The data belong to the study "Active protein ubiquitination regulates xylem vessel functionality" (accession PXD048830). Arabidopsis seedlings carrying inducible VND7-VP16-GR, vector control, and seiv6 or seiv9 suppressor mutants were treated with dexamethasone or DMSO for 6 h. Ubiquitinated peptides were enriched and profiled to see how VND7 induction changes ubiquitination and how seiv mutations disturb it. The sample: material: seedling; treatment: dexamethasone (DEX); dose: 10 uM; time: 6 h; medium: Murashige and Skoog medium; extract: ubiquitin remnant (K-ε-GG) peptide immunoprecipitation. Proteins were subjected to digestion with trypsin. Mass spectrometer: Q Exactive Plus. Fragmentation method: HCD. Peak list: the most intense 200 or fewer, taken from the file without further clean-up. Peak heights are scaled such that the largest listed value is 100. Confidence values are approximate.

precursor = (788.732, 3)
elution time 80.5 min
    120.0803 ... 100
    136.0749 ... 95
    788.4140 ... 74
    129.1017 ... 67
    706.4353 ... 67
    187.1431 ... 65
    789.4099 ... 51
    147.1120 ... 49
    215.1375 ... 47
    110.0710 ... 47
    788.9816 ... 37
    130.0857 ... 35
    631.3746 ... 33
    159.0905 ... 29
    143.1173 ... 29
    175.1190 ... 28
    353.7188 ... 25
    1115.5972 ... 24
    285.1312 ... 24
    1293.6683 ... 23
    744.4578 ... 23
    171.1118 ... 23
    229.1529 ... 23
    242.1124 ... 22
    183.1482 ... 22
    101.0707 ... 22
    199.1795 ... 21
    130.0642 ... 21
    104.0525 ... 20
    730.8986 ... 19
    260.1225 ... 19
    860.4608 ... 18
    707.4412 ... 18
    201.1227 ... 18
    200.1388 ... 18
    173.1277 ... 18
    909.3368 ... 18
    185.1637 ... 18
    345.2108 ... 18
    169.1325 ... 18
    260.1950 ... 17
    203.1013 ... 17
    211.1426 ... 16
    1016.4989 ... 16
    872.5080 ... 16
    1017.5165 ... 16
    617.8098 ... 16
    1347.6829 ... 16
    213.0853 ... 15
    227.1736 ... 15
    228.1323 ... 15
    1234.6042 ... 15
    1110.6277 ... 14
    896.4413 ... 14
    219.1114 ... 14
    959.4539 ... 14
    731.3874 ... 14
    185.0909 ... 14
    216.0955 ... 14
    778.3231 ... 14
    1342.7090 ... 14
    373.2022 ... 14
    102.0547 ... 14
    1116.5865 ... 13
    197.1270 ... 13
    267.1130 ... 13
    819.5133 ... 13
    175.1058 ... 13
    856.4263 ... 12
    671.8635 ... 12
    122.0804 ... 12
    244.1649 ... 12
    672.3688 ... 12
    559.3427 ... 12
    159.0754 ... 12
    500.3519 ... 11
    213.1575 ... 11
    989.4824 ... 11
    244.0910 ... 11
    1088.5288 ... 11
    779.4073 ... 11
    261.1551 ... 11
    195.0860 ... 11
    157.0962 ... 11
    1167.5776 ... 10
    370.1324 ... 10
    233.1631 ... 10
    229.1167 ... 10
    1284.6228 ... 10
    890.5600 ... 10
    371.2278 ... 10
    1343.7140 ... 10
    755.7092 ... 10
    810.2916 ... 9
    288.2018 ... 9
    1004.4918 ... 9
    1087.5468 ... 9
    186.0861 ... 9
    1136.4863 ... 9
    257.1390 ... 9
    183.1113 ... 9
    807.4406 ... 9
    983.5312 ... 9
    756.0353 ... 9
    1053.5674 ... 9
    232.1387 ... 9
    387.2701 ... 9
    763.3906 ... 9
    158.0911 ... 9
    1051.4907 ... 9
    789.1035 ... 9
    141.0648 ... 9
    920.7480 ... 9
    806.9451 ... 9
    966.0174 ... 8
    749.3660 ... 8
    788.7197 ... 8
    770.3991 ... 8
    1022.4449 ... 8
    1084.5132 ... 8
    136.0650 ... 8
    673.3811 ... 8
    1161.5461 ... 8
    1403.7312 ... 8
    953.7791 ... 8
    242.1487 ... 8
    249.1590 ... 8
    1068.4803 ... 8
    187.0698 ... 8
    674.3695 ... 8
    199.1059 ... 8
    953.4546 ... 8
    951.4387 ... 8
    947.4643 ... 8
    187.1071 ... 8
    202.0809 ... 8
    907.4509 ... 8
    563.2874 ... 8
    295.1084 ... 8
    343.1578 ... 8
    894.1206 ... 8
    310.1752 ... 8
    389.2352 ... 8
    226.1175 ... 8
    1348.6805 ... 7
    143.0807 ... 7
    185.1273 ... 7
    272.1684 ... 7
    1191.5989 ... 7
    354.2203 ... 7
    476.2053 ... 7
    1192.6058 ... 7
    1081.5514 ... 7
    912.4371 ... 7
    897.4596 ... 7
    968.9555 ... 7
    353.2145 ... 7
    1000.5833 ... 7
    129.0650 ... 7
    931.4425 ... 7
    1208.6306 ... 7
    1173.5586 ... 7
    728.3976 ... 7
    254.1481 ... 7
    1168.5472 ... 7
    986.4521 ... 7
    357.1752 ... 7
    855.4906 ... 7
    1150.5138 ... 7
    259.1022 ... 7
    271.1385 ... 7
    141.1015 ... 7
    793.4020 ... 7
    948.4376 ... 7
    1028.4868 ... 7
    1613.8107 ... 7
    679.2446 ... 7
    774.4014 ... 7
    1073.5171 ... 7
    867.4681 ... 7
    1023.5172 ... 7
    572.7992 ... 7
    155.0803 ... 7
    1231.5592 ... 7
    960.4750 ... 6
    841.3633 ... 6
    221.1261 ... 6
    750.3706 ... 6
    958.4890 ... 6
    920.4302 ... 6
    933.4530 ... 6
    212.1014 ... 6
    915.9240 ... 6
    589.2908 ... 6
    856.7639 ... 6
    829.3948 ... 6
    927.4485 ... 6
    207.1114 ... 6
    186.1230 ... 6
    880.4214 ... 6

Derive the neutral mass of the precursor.
2363.174 Da, i.e. (m/z − 1.00728) × 3.

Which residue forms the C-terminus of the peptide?
Lysine, i.e. K.

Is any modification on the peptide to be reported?
Yes, a diglycine remnant of ubiquitin on K17.

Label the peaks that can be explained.
* 147.1120 = y1 +K
* 260.1950 = y2 +I
* 389.2352 = y3 +E
* 631.3746 = y4 +K[GG]
* 744.4578 = y5 +I
* 872.5080 = y6 +Q
* 1000.5833 = y7 +Q
* 1115.5972 = y8 +D
* 1342.7090 = y11 +GGL
* 671.8635 = y11 2+
* 728.3976 = y12 2+ +I
* 1084.5132 = y18 2+
* 197.1270 = b2 +VP
* 778.3231 = b7
* 1022.4449 = b9 +MI
* 1136.4863 = b11 +GG
* 129.1017 = y1-H2O
* 130.0857 = y1-NH3
* 371.2278 = y3-H2O
* 855.4906 = y6-NH3
* 983.5312 = y7-NH3
* 1231.5592 = b12-H2O
* 169.1325 = a2
* 788.7197 = prec 3+
* 228.1323 = IGG internal
* 343.1578 = GGLD internal
* 357.1752 = LDQ internal
* 101.0707 = Q immonium
* 102.0547 = E immonium
* 104.0525 = M immonium
* 136.0749 = Y immonium
* 672.3688 = y11 2+ isotope
* 1343.7140 = y11 isotope

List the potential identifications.
  VPDSTYDMIGGLDQQIK[GG]EIK [99%]